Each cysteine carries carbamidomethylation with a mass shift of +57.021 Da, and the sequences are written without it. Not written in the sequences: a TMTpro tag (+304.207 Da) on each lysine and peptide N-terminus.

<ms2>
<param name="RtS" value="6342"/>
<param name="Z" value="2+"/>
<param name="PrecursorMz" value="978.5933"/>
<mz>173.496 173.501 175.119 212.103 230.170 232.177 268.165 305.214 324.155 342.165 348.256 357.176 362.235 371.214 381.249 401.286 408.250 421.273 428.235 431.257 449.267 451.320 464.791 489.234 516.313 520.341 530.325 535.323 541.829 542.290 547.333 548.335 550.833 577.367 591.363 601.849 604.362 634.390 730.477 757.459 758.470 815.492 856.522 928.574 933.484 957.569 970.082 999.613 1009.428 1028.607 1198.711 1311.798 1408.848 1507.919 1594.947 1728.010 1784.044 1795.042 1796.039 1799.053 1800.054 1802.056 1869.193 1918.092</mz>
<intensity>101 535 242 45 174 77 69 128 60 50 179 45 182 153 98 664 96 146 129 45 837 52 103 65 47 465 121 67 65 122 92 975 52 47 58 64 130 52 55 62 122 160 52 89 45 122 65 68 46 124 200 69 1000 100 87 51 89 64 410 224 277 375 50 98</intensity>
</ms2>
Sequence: GSVPLGLATVLQDLLR
Reliability: secure
Matched intensity: 60% | Bonds covered: 13 of 15 | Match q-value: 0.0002 | Measured neutral mass: 1955.172 Da
Annotation: y1+ at 175.119 | int PLG at 268.165 | whole tag at 305.214 | int LQD at 357.176 | b1+ at 362.235 | int PLGL at 381.249 | y3+ at 401.286 | a2+ at 421.273 | b2-H2O+ at 431.257 | b2+ at 449.267 | y4+ at 516.313 | a3+ at 520.341 | b3-H2O+ at 530.325 | b3+ at 548.335 | a5+ at 730.477 | y6+ at 757.459 | b5+ at 758.470 | b6+ at 815.492 | y7+ at 856.522 | b7+ at 928.574 | y8+ at 957.569 | precursor-NH3++ at 970.082 | b8+ at 999.613 | y9+ at 1028.607 | y11+ at 1198.711 | y12+ at 1311.798 | y13+ at 1408.848 | y14+ at 1507.919 | y15+ at 1594.947

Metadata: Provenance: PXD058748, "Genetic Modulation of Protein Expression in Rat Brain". The sample comes from Rattus norvegicus. The sample: material: whole brain. Protease used: trypsin. Fragmentation by HCD; spectra measured on Orbitrap Fusion.